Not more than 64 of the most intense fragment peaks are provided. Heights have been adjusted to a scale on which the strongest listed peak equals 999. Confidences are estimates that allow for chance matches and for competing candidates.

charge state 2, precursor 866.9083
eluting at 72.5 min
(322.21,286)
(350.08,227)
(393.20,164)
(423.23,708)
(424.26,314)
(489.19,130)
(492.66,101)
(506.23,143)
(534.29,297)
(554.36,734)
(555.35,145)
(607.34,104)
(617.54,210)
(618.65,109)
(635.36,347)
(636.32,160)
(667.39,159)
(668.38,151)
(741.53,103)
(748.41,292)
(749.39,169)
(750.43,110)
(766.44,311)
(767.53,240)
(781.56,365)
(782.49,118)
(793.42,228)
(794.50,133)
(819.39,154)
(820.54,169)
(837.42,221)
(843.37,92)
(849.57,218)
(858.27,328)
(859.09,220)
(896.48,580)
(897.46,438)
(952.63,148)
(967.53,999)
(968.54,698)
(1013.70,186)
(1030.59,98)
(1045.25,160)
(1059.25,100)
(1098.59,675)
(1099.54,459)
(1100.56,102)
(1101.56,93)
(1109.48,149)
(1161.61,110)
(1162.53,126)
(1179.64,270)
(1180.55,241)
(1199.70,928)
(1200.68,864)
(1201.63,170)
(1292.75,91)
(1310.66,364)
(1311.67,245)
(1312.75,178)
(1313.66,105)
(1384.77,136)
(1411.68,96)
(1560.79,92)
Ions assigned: 322.21 = y(2) or a(3); 350.08 = b(3); 393.20 = a(4); 423.23 = y(3); 506.23 = a(5); 534.29 = b(5); 554.36 = y(4); 555.35 = y(4) isotope; 607.34 = a(6); 635.36 = b(6); 636.32 = b(6) isotope; 667.39 = y(5); 748.41 = b(7)-H2O; 749.39 = b(7)-H2O isotope; 766.44 = b(7); 781.56 = y(6); 782.49 = y(6) isotope; 819.39 = b(8)-H2O; 837.42 = b(8); 858.27 = precursor-H2O++; 896.48 = y(7); 967.53 = y(8); 968.54 = y(8) isotope; 1098.59 = y(9); 1099.54 = y(9) isotope; 1161.61 = b(11)-H2O; 1162.53 = b(11)-NH3; 1179.64 = b(11); 1180.55 = b(11) isotope; 1199.70 = y(10); 1200.68 = y(10) isotope; 1310.66 = b(12); 1311.67 = b(12) isotope; 1312.75 = y(11); 1313.66 = y(11) isotope; 1411.68 = b(13)
Proposed sequence: YADALTMADNIMTFR
Reliability: high
Could also be: -
Mods: none; Calculated mass: 1731.7960 Da; Intensity explained: 73%; Cleavages seen: 11 of 14; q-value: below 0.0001; Observed mass: 1731.802 Da; Stretches of unproven order: Y1-D3, F14-R15

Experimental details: Sample source (organism): Cutibacterium granulosum DSM 20700. Digestion of the proteins employed trypsin. Instrument = Orbitrap Fusion Lumos; fragmentation = CID. Expect fragment mass errors of up to 0.5 m/z.